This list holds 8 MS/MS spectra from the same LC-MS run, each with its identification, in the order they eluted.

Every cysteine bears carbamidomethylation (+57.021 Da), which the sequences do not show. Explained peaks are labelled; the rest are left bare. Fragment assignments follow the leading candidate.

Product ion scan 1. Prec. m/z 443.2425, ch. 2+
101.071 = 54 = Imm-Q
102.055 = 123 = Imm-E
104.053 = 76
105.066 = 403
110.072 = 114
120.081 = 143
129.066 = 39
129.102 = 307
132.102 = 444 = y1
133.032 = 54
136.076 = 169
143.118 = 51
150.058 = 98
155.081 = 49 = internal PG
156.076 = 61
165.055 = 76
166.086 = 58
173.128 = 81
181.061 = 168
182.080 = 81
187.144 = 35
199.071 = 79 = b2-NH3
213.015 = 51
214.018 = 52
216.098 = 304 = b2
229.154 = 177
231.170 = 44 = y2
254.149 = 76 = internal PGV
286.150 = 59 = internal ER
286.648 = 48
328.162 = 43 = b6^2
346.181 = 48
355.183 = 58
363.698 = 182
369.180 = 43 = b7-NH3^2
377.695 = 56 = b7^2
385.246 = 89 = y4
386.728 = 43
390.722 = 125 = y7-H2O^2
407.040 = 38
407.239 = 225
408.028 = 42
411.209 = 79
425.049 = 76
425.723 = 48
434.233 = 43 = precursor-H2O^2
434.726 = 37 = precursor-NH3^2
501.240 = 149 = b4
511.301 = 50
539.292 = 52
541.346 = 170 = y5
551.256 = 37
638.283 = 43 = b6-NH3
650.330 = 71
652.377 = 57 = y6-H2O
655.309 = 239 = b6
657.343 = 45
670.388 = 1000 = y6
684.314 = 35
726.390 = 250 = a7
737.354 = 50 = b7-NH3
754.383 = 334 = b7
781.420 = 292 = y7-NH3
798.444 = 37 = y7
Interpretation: SQERPGVL - almost certain
Modified residues: none
Cleavages seen: 6 of 7
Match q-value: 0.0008
Observed mass: 884.470 Da
Order not fixed by the main ion series: P5-G6

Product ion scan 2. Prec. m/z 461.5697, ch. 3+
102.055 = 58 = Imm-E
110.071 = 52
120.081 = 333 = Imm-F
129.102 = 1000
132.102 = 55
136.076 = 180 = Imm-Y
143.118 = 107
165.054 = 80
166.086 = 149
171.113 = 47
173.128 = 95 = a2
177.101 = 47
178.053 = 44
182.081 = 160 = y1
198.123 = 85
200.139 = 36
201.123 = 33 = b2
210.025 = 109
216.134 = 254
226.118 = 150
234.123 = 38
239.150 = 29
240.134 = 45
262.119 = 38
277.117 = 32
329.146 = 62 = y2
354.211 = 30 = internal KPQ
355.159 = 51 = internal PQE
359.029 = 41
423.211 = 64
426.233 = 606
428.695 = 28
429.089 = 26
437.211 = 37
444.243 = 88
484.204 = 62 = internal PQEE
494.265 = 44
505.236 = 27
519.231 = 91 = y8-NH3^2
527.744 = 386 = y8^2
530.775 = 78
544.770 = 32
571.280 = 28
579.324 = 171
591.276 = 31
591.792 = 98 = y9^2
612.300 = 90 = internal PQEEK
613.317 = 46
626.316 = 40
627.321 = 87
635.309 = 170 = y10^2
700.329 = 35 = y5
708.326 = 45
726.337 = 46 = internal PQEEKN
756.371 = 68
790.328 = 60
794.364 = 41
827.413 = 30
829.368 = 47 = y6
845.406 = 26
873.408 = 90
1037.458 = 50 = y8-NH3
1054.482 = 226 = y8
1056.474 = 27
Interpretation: ISKPQEEKNFY - almost certain
Modified residues: none
Cleavages seen: 7 of 10
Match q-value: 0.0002
Observed mass: 1381.687 Da
Order not fixed by the main ion series: P4-Q5, E7-N9

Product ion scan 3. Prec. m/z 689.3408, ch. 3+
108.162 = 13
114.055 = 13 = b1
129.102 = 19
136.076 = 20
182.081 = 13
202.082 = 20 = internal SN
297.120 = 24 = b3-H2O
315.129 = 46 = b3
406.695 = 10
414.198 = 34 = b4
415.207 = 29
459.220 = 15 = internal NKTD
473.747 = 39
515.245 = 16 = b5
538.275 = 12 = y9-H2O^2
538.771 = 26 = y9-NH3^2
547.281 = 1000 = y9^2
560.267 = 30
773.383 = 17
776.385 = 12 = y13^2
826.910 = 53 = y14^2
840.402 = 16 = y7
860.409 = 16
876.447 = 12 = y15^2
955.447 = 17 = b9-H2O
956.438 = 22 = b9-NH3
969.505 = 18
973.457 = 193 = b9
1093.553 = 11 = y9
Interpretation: (+42.01)-ASNVTNKTDPRSMNSRVF - highly likely
Modified residues: acetylation on the N-terminus
Cleavages seen: 6 of 17
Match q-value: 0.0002
Observed mass: 2065.001 Da
Order not fixed by the main ion series: S2-N3, N6-D9, P10-R11, S12-F18

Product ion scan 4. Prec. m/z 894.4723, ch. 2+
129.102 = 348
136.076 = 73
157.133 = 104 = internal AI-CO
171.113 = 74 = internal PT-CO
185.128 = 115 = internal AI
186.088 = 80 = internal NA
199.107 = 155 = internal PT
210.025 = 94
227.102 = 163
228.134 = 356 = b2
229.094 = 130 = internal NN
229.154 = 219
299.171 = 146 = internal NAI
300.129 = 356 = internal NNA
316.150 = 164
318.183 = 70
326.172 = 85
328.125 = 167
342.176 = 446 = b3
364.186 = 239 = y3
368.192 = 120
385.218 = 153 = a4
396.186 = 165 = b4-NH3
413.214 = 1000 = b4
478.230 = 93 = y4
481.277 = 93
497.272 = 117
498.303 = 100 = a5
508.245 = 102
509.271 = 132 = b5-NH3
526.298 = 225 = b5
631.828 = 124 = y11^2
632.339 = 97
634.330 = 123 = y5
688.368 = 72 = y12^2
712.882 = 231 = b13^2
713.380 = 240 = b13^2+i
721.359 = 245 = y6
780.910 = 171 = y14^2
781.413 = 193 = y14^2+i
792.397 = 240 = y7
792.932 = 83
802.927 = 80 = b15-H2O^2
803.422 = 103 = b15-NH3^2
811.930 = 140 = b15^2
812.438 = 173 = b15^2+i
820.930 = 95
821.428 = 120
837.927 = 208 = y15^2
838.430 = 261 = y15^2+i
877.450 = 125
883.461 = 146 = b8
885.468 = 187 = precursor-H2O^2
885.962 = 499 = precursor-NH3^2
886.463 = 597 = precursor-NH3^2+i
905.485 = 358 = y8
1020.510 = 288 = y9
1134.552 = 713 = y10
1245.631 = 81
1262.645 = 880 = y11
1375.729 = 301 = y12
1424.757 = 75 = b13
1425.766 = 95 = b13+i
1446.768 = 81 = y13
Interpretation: INNAIKNDLASRNPTF - almost certain
Modified residues: none
Cleavages seen: 14 of 15
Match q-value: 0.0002
Observed mass: 1786.930 Da
Order not fixed by the main ion series: P14-T15

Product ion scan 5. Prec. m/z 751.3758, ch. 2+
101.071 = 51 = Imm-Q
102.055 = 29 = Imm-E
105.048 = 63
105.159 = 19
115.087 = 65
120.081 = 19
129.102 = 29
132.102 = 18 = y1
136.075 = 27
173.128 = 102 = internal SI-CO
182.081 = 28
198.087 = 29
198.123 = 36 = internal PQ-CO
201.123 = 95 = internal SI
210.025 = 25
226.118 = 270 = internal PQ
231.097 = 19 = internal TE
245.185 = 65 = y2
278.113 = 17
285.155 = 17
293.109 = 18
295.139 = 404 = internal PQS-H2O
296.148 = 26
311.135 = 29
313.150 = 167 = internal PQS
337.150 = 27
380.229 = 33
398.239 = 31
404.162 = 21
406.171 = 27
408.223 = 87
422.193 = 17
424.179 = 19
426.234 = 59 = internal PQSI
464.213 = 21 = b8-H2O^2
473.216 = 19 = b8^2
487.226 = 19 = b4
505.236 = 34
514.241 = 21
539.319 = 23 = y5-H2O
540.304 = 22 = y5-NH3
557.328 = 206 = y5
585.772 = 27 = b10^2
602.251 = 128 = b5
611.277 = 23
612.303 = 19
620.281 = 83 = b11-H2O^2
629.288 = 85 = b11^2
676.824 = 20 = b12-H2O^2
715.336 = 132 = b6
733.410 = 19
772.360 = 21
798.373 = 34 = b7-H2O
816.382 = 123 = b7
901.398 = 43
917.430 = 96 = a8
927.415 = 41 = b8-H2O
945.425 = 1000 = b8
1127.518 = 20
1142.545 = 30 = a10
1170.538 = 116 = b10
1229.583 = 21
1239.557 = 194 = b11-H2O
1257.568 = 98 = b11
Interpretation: SRNEDITEPQSIL - almost certain
Modified residues: none
Cleavages seen: 8 of 12
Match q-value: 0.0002
Observed mass: 1500.737 Da
Order not fixed by the main ion series: S1-E4, P9-Q10

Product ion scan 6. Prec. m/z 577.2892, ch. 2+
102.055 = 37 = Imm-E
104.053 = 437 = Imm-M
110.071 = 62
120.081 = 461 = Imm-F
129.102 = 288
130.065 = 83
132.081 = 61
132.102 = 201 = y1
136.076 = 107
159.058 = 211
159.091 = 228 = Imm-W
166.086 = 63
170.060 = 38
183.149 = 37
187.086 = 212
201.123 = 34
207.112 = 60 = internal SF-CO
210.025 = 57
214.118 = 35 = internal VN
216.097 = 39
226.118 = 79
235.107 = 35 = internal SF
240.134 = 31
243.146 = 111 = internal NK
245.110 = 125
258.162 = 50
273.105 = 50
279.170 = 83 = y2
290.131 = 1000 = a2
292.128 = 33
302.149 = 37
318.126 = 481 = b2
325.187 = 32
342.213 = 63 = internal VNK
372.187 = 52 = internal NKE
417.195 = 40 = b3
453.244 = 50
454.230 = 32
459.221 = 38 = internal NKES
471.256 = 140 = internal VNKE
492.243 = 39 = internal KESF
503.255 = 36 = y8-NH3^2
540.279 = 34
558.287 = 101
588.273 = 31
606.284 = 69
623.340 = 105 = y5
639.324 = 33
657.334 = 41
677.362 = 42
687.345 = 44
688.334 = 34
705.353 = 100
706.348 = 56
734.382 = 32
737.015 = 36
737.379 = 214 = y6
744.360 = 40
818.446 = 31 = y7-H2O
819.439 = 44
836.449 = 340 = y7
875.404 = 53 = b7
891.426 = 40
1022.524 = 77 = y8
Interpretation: MWVNKESFL - almost certain
Modified residues: none
Cleavages seen: 6 of 8
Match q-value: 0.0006
Observed mass: 1152.564 Da
Order not fixed by the main ion series: K5-S7

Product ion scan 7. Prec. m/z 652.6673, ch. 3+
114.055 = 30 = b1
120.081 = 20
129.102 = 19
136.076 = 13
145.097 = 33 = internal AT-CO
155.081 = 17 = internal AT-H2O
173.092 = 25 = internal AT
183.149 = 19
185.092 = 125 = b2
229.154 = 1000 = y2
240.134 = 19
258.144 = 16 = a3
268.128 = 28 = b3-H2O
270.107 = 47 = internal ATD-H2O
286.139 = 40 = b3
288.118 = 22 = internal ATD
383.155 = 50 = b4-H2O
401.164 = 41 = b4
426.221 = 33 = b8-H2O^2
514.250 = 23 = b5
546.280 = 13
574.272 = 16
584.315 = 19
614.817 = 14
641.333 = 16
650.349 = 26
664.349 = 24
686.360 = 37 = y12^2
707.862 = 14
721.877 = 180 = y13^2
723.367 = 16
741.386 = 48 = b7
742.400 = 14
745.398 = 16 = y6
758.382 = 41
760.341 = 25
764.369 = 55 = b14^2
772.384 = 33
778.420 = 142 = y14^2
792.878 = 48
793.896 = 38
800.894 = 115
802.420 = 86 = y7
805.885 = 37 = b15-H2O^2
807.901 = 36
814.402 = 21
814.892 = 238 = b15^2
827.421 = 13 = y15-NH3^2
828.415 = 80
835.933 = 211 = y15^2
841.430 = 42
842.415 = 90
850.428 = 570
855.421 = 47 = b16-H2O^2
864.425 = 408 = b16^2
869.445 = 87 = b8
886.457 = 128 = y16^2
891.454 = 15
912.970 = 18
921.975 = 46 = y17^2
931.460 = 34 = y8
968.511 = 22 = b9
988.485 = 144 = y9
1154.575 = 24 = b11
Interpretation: (+42.01)-AATDIARQVGEGCRTVPL - almost certain
Modified residues: acetylation on the N-terminus
Cleavages seen: 15 of 17
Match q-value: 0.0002
Observed mass: 1954.980 Da
Order not fixed by the main ion series: C13-R14, P17-L18

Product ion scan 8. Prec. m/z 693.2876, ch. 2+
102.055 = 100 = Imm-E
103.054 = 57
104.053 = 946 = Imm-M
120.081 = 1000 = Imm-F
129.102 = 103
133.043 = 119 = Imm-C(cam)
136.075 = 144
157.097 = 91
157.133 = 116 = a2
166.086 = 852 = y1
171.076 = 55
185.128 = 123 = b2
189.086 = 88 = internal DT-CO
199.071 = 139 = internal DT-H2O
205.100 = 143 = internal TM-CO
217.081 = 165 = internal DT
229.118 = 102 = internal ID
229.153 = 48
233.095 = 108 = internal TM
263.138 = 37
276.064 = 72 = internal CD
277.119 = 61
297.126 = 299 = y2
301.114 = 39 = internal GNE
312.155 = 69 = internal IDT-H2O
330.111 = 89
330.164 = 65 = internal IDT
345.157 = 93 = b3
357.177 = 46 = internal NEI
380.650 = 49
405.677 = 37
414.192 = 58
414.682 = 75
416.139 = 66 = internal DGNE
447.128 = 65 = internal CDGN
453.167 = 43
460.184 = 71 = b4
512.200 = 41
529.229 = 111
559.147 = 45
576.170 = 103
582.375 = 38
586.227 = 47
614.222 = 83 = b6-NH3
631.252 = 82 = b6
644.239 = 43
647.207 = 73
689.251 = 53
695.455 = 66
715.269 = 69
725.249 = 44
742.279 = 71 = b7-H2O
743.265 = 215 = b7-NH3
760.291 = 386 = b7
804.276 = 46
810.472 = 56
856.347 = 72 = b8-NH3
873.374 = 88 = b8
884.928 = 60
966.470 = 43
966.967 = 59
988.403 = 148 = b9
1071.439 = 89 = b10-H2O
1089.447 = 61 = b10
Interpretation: LACDGNEIDTMF - almost certain
Modified residues: only the fixed ones
Cleavages seen: 9 of 11
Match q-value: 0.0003
Observed mass: 1384.561 Da
Order not fixed by the main ion series: L1-A2, G5-N6

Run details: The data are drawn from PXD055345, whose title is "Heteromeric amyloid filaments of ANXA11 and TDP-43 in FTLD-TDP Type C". Taxonomy: Homo sapiens. Recorded for this sample: material: prefrontal cortex, sarkosyl-insoluble filament extract; clinical group: FTLD-TDP type C; extract: sarkosyl-insoluble, chymotrypsin digest; fraction: 1. Cleaved with chymotrypsin. Spectra from Q Exactive Plus, fragmentation method HCD.